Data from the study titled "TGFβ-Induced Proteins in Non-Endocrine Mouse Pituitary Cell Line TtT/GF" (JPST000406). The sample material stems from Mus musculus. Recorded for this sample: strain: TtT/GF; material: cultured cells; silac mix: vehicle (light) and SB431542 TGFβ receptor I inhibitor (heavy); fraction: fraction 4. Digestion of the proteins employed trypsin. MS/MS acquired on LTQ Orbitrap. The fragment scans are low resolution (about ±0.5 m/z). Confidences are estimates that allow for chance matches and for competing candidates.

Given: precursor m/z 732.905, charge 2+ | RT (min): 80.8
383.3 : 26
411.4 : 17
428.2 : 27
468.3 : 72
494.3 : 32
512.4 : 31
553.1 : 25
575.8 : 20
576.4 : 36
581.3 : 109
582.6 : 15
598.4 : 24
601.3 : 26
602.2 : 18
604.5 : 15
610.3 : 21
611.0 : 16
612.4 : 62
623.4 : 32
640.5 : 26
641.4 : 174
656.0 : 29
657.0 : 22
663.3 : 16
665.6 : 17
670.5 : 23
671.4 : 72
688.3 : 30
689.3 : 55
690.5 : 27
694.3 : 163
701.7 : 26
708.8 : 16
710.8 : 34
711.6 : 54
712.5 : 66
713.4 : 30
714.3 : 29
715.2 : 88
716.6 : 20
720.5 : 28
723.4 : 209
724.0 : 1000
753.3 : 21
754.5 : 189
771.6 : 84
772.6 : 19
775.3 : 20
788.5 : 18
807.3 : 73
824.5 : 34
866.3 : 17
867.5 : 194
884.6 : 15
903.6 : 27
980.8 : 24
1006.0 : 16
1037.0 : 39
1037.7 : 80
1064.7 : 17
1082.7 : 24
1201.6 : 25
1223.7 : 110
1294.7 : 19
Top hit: QLWGLLIEETEK(+6) (prob. 99%)
Modifications: a heavy SILAC label on K12; Molecular formula: C61[13C]6H107N15O21; Matched intensity: 58%; Protein: Spectrin beta chain, non-erythrocytic 1 (Sptbn1, Q62261); Position in protein: 1572-1583; Protein's organism: Mus musculus
Peaks accounted for:
y3	383.3
y4	512.4
y5	641.4
y6	754.5
y7	867.5
y9	1037.7
y10	1223.7
y10++	612.4
b3	428.2
b5	598.4
b6	711.6
b7	824.5
b9	1082.7
y4-H2O	494.3
y5-H2O	623.4
b4-NH3	468.3
b5-NH3	581.3
b11-H2O	1294.7
parent-H2O++	724.0